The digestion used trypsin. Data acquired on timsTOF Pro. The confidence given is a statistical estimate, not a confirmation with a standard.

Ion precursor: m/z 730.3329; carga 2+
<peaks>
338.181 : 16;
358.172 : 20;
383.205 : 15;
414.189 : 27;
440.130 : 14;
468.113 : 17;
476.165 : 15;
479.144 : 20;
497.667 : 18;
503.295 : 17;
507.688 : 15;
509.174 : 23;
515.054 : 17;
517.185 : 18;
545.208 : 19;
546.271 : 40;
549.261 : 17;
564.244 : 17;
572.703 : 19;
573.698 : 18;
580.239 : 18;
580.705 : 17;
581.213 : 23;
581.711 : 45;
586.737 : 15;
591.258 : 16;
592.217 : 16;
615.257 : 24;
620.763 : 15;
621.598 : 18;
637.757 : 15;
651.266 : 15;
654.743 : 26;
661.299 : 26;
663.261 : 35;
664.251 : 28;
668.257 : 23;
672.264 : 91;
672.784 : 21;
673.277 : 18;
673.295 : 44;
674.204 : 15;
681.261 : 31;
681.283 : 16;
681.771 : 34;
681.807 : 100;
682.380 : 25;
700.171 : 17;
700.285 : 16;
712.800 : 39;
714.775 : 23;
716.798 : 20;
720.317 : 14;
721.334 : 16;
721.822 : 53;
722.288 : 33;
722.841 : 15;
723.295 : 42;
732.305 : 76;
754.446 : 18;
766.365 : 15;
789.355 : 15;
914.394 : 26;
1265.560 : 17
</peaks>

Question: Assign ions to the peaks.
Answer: b3 358.172 | y4 546.271 | y5 661.299 | y11-NH3^2 673.295 | y11^2 681.807 | precursor-H2O^2 721.334 | precursor-NH3^2 721.822 | y6 789.355 | b8 914.394 | y10 1265.560

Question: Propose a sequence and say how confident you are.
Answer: PPYNAQQDYHAR (confident)

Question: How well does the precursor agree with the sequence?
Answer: A theoretical m/z of 730.3393 puts the error at -8.7 ppm.